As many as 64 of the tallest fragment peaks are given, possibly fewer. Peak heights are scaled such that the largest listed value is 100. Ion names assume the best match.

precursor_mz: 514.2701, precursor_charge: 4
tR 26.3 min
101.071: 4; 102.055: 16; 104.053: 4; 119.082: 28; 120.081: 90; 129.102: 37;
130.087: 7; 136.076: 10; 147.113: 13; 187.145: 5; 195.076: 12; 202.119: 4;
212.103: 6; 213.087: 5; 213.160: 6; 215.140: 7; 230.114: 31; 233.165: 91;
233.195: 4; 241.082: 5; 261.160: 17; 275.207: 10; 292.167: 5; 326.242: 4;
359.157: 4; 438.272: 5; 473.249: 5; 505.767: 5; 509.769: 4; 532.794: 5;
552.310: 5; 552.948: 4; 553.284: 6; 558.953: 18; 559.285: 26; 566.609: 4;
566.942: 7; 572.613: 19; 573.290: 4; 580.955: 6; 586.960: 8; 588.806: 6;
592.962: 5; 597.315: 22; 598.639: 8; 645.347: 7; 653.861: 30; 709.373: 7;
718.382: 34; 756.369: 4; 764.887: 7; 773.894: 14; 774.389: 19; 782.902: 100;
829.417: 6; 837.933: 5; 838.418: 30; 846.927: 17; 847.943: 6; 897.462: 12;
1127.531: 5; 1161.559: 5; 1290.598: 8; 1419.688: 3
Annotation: 782.902 [y12++] | 233.165 [a2] | 120.081 [imm. F] | 129.102 [y1-H2O] | 718.382 [y11++] | 230.114 [TQ internal] | 653.861 [y10++] | 838.418 [y13-NH3++] | 597.315 [y9++] | 774.389 [y12-NH3++] | 261.160 [b2] | 846.927 [y13++] | 102.055 [imm. E] | 773.894 [y12-H2O++] | 147.113 [y1] | 897.462 [y14++] | 136.076 [imm. Y] | 275.207 [y2] | 598.639 [y14+++] | 709.373 [y11-H2O++] | 130.087 [y1-NH3] | 645.347 [y10-NH3++] | 215.140 [IT internal] | 588.806 [y9-NH3++] | 212.103 [TQ-H2O internal] | 552.310 [y4] | 438.272 [y3] | 292.167 [YK internal] | 532.794 [y8++] | 187.145 [IT-CO internal] | 837.933 [y13-H2O++] | 202.119 [TQ-CO internal] | 509.769 [parent-H2O++++] | 359.157 [TQE internal] | 101.071 [imm. Q]
Interpretation: FITQEEIERINENYKK, 0.99
Modified residues: none
Monoisotopic mass: 2053.0480 Da
Explained intensity: 75%
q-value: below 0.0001
Species: Akkermansia muciniphila
Stretches of unproven order: F1-I2, R9-E12

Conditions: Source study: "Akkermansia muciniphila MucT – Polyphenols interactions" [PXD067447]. Source species: Akkermansia muciniphila ATCC BAA-835. Conditions of this sample: strain: MucT (ATCC BAA-835); material: cells; medium: basal medium; treatment: vehicle control; time: 12 h. The peptides result from digestion with trypsin. MS instrument: Orbitrap Exploris 480 | fragmentation: HCD.